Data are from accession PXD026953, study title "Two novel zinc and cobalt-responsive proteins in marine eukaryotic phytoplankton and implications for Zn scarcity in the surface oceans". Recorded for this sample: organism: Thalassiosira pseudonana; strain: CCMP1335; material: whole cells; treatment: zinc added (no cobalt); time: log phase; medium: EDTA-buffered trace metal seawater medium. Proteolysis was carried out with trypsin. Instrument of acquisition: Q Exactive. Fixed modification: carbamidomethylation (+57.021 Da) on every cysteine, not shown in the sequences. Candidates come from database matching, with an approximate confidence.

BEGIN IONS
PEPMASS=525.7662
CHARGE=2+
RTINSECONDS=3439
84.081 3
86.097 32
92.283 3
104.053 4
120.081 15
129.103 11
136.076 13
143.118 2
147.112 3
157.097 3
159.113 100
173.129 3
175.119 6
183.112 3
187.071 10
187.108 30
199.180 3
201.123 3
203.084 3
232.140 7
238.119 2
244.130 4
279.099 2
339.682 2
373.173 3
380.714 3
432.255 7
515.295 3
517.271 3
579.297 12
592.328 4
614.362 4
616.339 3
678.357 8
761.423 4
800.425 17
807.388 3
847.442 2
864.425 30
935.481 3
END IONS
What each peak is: [(175.119, "y1 +R"), (232.140, "y2 +G"), (432.255, "y4 +SI"), (579.297, "y5 +M(ox)"), (678.357, "y6 +V"), (339.682, "y6++"), (807.388, "y7 +E"), (864.425, "y8 +G"), (187.108, "b2 +SV"), (244.130, "b3 +G"), (373.173, "b4 +E"), (515.295, "y5-CH4SO"), (614.362, "y6-CH4SO"), (800.425, "y8-CH4SO"), (159.113, "a2"), (129.103, "int VG-CO"), (157.097, "int VG"), (173.129, "int SI-CO"), (183.112, "int SI-H2O"), (187.071, "int GE"), (201.123, "int SI"), (86.097, "Imm-L/I"), (104.053, "Imm-M")]
Leading candidate: SVGEVM(ox)SIGR
Confidence in the match: 0.99
Formula: C42H75N13O16S
Cleavages seen: 7 of 9
Residues whose order the peaks leave open: S1-V2, S7-I8